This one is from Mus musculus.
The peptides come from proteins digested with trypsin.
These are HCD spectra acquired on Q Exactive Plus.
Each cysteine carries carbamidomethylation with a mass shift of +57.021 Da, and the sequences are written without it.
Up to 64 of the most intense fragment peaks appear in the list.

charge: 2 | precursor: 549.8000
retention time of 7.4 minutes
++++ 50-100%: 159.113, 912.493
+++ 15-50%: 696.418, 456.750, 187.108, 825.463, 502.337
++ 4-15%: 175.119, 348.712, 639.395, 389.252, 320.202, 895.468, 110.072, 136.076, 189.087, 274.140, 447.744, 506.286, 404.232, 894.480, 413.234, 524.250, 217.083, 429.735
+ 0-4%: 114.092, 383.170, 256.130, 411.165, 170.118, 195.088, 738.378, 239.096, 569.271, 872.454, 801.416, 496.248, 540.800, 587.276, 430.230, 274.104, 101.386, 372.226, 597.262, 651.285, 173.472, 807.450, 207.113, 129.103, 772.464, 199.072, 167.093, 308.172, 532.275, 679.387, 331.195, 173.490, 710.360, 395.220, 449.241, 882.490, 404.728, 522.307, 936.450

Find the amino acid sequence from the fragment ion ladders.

The precursor has m/z 549.8000 and charge 2+, which gives a neutral mass of 1097.585 Da.

Reading from the C-terminal end, the y series starts at water plus a proton (19.018):
y1 175.119: +156.101 = R
y ion 389.252: +214.133 = possibly L/I + T
y ion 502.337: +113.085 = L/I
y ion 639.395: +137.058 = H
y ion 696.418: +57.023 = G
y ion 825.463: +129.045 = E
y ion 912.493: +87.030 = S
Final y -> MH+: 186.10 = possibly S + V

b ions read from the N-terminal end; the starting point is a proton (1.007):
b2 187.108: +186.101 = possibly S + V
b3 274.140: +87.032 = S
b ion 597.262: +323.122 = possibly H + W
The gap from the last b ion to the whole peptide (MH+, less water) is 483.32, which corresponds to a gap that this step does not resolve

Reading, N- to C-terminus: [gap 186.101]SEGHL[gap 214.133]R (unresolved stretches are given as masses). Any L could be I.

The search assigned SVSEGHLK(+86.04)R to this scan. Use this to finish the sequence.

186.101 Da is SV, whose residues add up to 186.100.
214.133 Da is K(+86.04), whose residues add up to 214.132.
Its calculated mass is 1097.583 Da, and the precursor gives 1097.585.

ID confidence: 0.90
Fragment assignments: y1 at 175.119, y2 at 389.252, y3 at 502.337, y4 at 639.395, y4++ at 320.202, y5 at 696.418, y5++ at 348.712, y6 at 825.463, y6++ at 413.234, y7 at 912.493, y7++ at 456.750, y8++ at 506.286, b2 at 187.108, b3 at 274.140, b6 at 597.262, y2-NH3 at 372.226, y5-NH3 at 679.387, y6-H2O at 807.450, y6-H2O++ at 404.232, y7-H2O at 894.480, y7-NH3 at 895.468, y7-H2O++ at 447.744, b3-H2O at 256.130, a2 at 159.113, a6 at 569.271, precursor-H2O++ at 540.800, internal GH-CO at 167.093, internal SE-CO at 189.087, internal GH at 195.088, internal SE-H2O at 199.072, internal SE at 217.083, internal SEG at 274.104, internal GHL at 308.172, internal SEGH at 411.165, internal GHLK(+86.04) at 522.307, immonium H at 110.072